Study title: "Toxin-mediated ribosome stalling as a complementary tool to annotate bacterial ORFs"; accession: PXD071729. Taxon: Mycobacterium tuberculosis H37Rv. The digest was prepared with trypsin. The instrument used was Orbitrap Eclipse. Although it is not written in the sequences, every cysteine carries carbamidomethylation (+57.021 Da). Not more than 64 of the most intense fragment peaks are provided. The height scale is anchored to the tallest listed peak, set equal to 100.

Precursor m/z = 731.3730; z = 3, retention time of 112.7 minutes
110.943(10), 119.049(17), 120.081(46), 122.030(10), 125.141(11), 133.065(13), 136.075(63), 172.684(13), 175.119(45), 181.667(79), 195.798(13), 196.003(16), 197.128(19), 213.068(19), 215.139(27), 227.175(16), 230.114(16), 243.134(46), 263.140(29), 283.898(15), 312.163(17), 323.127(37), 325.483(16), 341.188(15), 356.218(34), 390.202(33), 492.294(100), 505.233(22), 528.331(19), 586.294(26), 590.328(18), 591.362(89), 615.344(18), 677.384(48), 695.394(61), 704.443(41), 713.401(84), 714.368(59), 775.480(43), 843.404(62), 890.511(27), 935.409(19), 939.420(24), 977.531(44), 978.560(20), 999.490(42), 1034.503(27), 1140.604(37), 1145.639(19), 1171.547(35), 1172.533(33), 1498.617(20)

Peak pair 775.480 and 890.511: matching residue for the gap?
Gap of 115.031 observed, consistent with residue mass 115.027 for aspartate (D).

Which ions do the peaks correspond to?
- y1+, 175.119
- y4+, 492.294
- y5+, 591.362
- y6+, 704.443
- y7+, 775.480
- y8+, 890.511
- y9+, 977.531
- y10+, 1140.604
- b3+, 230.114
- b9+, 939.420
- b10-H2O+, 1034.503
- immonium F, 120.081
- immonium Y, 136.075

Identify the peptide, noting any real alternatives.
GATYGM(ox)TQLLYSDAIVGFLR [very strong, 99%]

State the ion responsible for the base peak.
The signal at m/z 492.294 is annotated y4+: the last 4 residues (GFLR), charge 1+.

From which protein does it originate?
Conserved protein (Rv2172c, O53506), residues 167 to 186.

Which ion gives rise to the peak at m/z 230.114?
Peak at m/z 230.114, assigned b3+: the first 3 residues (GAT), charge 1+.

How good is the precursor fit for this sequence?
Calculation gives m/z 731.3734, hence an error of -0.5 ppm.